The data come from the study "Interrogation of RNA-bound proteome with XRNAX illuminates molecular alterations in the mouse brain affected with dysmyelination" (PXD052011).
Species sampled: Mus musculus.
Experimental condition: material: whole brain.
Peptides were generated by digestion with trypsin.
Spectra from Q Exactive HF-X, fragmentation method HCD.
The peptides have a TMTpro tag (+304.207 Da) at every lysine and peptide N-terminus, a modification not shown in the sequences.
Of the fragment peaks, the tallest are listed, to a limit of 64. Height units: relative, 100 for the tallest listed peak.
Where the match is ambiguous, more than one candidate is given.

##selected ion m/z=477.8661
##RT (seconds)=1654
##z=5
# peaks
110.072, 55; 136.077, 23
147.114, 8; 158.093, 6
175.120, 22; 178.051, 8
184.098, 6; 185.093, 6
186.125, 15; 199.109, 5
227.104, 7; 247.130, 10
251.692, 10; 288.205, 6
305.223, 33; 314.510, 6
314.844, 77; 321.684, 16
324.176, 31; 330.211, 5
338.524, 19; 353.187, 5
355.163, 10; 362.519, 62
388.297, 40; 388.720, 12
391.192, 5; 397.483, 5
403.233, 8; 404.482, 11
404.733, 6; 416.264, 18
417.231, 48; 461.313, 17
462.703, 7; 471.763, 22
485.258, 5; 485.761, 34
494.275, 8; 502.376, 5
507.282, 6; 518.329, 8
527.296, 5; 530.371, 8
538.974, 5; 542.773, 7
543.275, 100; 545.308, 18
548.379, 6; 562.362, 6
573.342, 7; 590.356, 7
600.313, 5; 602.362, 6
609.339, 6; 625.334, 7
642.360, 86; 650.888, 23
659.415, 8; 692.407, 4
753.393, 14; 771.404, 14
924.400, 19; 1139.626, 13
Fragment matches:
- 543.275: b7^2+
- 642.360: y5
- 362.519: b7^3+
- 110.072: imm. H
- 417.231: b5^2+
- 485.761: b6^2+
- 324.176: b6^3+
- 650.888: y8^2+
- 175.120: y1
- 416.264: y3
- 545.308: y4
- 461.313: b1
- 321.684: y5^2+
- 771.404: y6
- 753.393: y6-H2O
- 388.720: b4^2+
- 355.163: internal-PEQ
- 659.415: internal-PKE
- 625.334: y5-NH3
- 227.104: internal-EP
- 158.093: y1-NH3
- 602.362: y7^2+
- 288.205: y2
- 538.974: b9^3+
- 527.296: y4-H2O
- 199.109: internal-EP-CO
Likeliest peptide: RGEEGHDPKEPEQLR, 99%
Mods: only the fixed ones; Formula: C89[13C]14H167N27[15N]4O33; Theoretical neutral mass: 2384.2694 Da; Mass error: +10.4 ppm; Matched intensity: 58%; Protein match: Heterogeneous nuclear ribonucleoprotein A3 (Hnrnpa3, Q8BG05); Location: 21-35